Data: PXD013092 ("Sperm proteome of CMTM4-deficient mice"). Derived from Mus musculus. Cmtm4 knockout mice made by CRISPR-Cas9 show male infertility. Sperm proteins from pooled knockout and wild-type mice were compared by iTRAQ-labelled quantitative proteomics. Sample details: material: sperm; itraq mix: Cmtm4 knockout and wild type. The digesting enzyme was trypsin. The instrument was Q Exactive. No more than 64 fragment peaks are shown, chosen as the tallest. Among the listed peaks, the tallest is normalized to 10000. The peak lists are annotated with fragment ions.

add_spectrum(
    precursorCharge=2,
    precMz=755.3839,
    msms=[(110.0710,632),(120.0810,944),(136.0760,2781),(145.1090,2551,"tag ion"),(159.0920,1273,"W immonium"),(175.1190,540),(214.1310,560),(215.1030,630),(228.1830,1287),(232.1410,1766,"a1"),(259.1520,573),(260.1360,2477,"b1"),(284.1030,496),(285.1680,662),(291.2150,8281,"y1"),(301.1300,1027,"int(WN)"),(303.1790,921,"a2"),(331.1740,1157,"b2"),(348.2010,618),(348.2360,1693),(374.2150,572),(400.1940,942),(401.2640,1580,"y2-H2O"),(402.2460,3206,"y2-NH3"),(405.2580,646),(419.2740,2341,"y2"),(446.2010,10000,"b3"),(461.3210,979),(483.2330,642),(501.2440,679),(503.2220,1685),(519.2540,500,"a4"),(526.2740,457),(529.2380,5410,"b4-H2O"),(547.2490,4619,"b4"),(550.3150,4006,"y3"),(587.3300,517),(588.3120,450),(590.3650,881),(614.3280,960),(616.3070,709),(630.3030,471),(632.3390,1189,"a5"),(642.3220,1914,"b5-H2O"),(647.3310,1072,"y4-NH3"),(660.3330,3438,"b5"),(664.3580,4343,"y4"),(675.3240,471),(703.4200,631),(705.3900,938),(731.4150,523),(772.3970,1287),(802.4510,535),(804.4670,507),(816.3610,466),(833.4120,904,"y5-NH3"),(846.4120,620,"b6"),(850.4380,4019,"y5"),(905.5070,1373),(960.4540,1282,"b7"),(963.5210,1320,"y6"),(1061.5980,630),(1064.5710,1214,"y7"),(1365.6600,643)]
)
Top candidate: [iTRAQ4plex]-S[Formyl]ADTLWNMQK[iTRAQ4plex]
Chance of being right: 60%